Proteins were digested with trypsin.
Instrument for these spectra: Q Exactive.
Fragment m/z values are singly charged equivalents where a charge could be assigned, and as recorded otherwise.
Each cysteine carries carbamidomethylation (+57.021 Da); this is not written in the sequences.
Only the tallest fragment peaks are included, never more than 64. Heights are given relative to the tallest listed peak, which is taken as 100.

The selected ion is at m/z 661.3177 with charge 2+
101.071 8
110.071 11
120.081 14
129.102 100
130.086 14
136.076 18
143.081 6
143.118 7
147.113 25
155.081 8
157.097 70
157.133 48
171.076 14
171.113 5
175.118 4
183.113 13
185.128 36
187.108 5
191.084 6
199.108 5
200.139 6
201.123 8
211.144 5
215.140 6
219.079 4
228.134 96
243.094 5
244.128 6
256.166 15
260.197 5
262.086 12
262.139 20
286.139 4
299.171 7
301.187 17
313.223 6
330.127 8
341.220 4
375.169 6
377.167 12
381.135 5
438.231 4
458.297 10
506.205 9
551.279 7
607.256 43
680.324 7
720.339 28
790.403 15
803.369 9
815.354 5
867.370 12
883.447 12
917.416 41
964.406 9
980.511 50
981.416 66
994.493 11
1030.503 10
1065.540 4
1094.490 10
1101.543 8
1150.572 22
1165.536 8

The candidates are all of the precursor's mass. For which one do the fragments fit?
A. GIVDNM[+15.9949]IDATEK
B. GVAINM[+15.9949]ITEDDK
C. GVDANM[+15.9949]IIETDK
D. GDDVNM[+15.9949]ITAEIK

Selected: B, GVAINM[+15.9949]ITEDDK.

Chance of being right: 99%
Fragment matches: y1+ (147.113); y2+ (262.139); y3+ (377.167); y4+ (506.205); y5+ (607.256); y6+ (720.339); y7+ (867.370); y8+ (981.416); y9+ (1094.490); y10+ (1165.536); b2+ (157.097); b3+ (228.134); b4+ (341.220); y1-NH3+ (130.086); y2-H2O+ (244.128); y8-CH4SO+ (917.416); y9-CH4SO+ (1030.503); y10-CH4SO+ (1101.543); b5-NH3+ (438.231); a2+ (129.102); a3+ (200.139); a4+ (313.223); int. VA-CO (143.118); int. AI-CO (157.133); int. VA (171.113); int. AI (185.128); int. IT (215.140); int. NM[+15.9949] (262.086); int. AIN (299.171); int. INM[+15.9949] (375.169)